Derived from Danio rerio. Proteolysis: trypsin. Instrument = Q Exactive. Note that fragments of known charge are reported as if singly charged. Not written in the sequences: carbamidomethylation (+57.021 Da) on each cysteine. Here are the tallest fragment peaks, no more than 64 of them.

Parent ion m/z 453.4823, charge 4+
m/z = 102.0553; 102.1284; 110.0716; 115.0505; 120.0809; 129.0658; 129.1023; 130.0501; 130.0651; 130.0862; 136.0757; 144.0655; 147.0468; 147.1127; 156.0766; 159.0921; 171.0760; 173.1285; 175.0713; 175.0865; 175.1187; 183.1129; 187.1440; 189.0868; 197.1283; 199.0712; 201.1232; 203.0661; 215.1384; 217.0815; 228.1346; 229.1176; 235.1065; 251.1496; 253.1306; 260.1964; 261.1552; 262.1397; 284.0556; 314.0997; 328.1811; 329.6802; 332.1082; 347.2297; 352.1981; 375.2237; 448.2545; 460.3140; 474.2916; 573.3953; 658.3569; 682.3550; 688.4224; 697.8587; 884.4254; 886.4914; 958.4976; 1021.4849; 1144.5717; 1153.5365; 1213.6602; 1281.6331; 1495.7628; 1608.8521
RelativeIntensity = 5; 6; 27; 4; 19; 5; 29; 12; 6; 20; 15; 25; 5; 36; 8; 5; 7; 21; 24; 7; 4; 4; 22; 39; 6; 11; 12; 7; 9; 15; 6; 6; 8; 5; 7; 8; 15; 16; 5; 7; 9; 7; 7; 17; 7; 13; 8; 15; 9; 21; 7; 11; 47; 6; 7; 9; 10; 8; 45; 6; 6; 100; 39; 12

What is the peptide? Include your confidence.
DSITIHWLRPESDGGK [confident]

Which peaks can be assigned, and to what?
  1281.6331 y11
  1144.5717 y10
  1495.7628 y13
  147.1127 y1
  129.1023 y1-H2O
  110.0716 Imm-H
  175.0713 a2
  130.0862 y1-NH3
  261.1552 y3
  1608.8521 y14
  958.4976 y9
  332.1082 ESD internal
  314.0997 ESD-H2O internal
  203.0661 b2
  352.1981 TIH internal
  697.8587 y12++
  159.0921 Imm-W
  102.0553 Imm-E

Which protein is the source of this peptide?
Titin isoform X1 (ttn.2, A0AC58GHF7), residues 29141 to 29156.

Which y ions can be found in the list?
y1, y3, y9, y10, y11, y12, y13 and y14.